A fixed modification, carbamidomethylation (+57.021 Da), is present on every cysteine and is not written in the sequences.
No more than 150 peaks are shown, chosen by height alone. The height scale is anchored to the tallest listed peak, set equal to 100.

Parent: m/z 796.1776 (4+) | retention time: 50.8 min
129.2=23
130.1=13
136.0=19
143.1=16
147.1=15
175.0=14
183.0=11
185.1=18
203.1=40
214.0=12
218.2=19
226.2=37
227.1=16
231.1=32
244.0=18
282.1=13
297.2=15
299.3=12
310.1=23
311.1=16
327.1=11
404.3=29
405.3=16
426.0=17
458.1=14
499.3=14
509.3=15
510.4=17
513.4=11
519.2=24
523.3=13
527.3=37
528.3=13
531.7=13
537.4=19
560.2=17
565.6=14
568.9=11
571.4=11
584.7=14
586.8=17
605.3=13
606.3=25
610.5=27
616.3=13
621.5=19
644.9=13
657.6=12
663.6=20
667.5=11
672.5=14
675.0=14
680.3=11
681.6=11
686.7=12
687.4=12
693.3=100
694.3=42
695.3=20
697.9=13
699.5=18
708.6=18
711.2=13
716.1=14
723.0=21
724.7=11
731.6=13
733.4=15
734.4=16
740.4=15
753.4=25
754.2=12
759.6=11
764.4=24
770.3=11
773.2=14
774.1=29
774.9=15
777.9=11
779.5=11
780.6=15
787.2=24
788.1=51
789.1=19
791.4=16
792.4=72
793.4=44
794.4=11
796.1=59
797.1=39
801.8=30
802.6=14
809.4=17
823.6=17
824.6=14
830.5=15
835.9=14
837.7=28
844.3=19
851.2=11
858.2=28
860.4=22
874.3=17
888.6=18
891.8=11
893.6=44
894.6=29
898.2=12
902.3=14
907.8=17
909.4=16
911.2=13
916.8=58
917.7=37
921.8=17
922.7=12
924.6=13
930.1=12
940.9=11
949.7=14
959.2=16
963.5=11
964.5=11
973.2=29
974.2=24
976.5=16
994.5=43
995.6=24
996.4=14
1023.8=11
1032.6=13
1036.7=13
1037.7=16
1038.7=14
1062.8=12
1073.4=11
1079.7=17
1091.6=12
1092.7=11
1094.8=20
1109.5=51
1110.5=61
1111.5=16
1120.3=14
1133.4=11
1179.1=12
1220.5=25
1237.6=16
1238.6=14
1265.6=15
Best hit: TEPKAPEPISSKPVIVTGLQDTTVSSDSVAK
How sure: 99%
PTMs: none
Molecular formula: C138H233N35O50
Calculated mass: 3180.6766 Da
Precursor mass error: +1.5 ppm
Explained intensity: 37%
Cleavages seen: 17 of 30
Fragment matches: 147.1 y1, 203.1 a2, 218.2 y2, 231.1 b2, 299.3 y3-H2O, 310.1 b3-H2O, 404.3 y4, 509.3 b5-H2O, 527.3 b5, 528.3 b5 iso1, 693.3 y7, 694.3 y7 iso1, 731.6 b14 2+, 753.4 b7, 754.2 b7 iso1, 788.1 b15 2+, 792.4 y8, 793.4 y8 iso1, 893.6 y9, 894.6 y9 iso1, 916.8 b18 2+, 959.2 y19 2+, 963.5 b9, 973.2 b19 2+, 976.5 y10-H2O, 994.5 y10, 995.6 y10 iso1, 1032.6 b10-H2O, 1091.6 y11-H2O, 1092.7 y11-H2O iso1, 1094.8 b21 2+, 1109.5 y11, 1110.5 y22 2+, 1220.5 y12-NH3, 1237.6 y12, 1238.6 y12 iso1, 1265.6 b12

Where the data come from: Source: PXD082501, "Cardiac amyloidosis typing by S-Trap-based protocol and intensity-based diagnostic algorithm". Taxon: Homo sapiens. Recorded for this sample: material: endomyocardial biopsy, amyloid-rich microdissected area; clinical group: cardiac amyloidosis; extract: S-Trap tryptic digest. Digest: trypsin. Acquisition: HCD on Orbitrap Fusion. Low-resolution MS/MS; allow 0.5 m/z on fragment masses.